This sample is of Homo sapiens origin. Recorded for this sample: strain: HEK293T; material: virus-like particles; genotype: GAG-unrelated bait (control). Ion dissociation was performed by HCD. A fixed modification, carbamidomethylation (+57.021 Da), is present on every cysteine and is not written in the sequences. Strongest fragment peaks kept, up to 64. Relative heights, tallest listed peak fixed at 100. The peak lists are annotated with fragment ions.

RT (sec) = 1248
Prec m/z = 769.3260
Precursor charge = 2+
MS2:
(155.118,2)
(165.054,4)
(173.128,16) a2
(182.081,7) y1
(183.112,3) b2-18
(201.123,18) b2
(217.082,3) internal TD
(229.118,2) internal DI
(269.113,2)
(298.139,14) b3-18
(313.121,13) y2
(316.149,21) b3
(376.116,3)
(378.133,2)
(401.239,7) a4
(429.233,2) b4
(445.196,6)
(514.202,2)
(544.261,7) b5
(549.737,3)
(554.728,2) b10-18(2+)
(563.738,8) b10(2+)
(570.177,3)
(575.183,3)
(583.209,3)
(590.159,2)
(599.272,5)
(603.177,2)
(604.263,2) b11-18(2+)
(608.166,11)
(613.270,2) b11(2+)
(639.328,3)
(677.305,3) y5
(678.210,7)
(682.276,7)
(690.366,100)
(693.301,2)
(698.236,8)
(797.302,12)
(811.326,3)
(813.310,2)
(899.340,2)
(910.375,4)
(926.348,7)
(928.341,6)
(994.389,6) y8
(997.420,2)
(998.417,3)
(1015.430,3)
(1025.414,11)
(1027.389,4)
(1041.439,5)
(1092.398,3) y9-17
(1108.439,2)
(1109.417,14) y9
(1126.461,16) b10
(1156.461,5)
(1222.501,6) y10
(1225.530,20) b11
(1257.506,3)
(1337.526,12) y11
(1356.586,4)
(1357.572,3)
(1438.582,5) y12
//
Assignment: VTDIDSDDHQVMY
Confidence: confident, 99%
PTMs: none; Theoretical neutral mass: 1536.6402 Da; Mass error: -1.8 ppm; Intensity explained: 45%; Backbone bonds with an ion: 9 of 12; Protein's organism: Homo sapiens; Order not shown by the fragments: S6-D8, H9-Q10